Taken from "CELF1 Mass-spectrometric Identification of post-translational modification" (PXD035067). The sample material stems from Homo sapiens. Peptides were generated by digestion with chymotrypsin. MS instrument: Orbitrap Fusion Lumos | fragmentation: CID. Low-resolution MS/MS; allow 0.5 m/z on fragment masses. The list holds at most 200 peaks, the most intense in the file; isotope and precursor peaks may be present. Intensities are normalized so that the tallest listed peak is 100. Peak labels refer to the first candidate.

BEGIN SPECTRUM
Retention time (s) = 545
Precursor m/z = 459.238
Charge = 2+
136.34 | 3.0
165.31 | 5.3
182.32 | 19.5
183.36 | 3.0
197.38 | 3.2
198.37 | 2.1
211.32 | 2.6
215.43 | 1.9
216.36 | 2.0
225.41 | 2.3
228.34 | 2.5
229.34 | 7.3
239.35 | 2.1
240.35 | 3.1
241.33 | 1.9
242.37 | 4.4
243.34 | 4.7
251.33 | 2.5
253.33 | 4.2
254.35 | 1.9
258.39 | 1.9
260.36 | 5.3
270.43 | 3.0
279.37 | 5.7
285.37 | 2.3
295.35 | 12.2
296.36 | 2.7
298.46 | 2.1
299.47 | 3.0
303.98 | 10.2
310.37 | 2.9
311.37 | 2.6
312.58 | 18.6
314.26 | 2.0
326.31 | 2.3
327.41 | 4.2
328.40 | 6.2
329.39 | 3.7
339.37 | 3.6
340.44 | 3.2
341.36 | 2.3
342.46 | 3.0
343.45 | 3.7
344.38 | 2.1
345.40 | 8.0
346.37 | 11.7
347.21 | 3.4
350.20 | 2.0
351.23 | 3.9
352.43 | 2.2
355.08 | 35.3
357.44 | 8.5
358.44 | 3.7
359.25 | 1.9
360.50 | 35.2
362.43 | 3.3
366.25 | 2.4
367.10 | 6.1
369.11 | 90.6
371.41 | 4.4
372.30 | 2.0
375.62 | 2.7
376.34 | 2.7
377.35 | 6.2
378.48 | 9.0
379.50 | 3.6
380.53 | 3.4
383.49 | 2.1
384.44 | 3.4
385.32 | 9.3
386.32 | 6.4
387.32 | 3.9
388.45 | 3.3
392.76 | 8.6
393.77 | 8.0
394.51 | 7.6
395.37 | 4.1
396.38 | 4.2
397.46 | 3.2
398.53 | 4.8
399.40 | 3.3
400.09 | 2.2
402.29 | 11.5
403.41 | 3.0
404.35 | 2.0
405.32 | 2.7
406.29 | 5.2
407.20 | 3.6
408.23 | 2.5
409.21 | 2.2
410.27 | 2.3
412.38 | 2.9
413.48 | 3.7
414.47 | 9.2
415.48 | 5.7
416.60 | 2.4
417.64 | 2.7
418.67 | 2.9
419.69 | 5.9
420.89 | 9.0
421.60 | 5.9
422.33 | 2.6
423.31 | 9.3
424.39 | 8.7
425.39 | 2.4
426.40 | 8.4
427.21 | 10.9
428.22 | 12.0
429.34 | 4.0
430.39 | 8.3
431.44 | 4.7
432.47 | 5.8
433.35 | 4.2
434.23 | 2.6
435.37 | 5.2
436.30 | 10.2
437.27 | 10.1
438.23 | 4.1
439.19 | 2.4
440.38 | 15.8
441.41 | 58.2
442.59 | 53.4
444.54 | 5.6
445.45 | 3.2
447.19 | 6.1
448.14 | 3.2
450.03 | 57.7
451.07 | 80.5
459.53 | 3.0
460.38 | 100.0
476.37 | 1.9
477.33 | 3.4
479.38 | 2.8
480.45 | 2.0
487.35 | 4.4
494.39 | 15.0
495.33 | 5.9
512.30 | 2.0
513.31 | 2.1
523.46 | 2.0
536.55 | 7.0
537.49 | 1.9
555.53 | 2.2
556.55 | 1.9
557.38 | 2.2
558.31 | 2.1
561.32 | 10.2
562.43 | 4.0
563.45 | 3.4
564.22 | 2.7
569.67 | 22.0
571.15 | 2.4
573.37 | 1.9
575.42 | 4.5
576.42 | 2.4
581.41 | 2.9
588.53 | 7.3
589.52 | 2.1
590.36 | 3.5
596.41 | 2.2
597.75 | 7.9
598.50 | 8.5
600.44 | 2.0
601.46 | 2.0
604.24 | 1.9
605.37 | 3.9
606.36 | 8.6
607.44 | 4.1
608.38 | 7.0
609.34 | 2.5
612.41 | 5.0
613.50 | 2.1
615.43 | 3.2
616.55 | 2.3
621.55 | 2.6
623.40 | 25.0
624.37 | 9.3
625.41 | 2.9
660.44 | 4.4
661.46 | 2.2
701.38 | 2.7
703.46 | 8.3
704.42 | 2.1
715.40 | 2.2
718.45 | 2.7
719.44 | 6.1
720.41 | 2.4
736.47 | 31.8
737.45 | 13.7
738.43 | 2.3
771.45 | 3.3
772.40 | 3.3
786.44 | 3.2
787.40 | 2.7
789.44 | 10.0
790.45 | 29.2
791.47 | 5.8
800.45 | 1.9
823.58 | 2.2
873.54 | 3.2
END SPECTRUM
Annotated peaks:
mz,ion
295.35,y2
357.44,b3
450.03,precursor-H2O 2+
476.37,b4-H2O
494.39,b4
495.33,b4 13C
561.32,y4
562.43,y4 13C
606.36,b5-NH3
607.44,b5-NH3 13C
623.40,b5
624.37,b5 13C
660.44,y5
661.46,y5 13C
736.47,b6
737.45,b6 13C
789.44,y6
Candidates, best first:
1) KEVHELY [99%]
Modifications: none; Molecular formula: C42H64N10O13; Backbone bonds with an ion: 6 of 6; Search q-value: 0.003; From protein: RNA-binding protein RO60 (RO60, P10155); Position in protein: 207-213; Measured neutral mass: 916.461 Da